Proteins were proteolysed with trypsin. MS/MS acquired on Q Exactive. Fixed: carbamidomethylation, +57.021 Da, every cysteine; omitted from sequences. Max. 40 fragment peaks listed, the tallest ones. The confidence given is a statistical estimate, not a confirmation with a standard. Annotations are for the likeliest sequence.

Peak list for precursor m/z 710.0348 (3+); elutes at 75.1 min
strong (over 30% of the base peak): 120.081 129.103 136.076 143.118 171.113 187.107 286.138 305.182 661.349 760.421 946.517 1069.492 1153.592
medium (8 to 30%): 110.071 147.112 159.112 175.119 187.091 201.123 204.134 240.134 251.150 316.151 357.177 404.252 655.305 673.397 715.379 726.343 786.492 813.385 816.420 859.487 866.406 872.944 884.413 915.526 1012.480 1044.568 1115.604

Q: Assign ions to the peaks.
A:
147.112	y1
204.134	y2
305.182	y3
404.252	y4
661.349	y6
760.421	y7
859.487	y8
946.517	y9
655.305	b6
726.343	b7
884.413	b9
1012.480	b10
1069.492	b11
129.103	y1-H2O
187.107	y2-NH3
866.406	b9-H2O
143.118	int(GI-CO)
171.113	int(GI)
201.123	int(IS)
357.177	int(VEQ)
110.071	imm H

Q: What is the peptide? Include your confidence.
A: MMLAHAASAQGISVVEQVTGK (prob. 99%)

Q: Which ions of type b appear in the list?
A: b6, b7, b9, b10 and b11.

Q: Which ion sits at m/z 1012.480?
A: m/z: 1012.480 | Ion: b10 | Description: the first 10 residues (MMLAHAASAQ), charge 1+

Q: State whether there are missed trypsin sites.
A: None.